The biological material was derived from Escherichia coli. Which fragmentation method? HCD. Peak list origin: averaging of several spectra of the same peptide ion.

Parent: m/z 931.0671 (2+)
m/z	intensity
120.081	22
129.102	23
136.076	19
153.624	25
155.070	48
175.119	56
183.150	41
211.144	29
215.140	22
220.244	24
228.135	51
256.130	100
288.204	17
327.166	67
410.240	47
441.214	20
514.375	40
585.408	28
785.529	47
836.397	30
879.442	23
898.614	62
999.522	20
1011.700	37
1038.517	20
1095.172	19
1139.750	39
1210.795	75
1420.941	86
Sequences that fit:
  (+27.99)-NIANPIAQILSLALLLR (0.99)
Theoretical neutral mass: 1860.1197 Da | Bond coverage: 12 of 16 | Protein match: 3-isopropylmalate dehydrogenase (leuB, P30125) | Protein positions: 294-310 | Order not fixed by the main ion series: N1-I2, P5-I6, S11-L12
Annotated peaks: 175.119 (y1); 183.150 (int. PI-CO); 211.144 (int. PI); 228.135 (a2); 256.130 (b2); 288.204 (y2); 327.166 (b3); 410.240 (int. PIAQ); 441.214 (b4); 514.375 (y4); 585.408 (y5); 785.529 (y7); 898.614 (y8); 1011.700 (y9); 1139.750 (y10); 1210.795 (y11); 1420.941 (y13)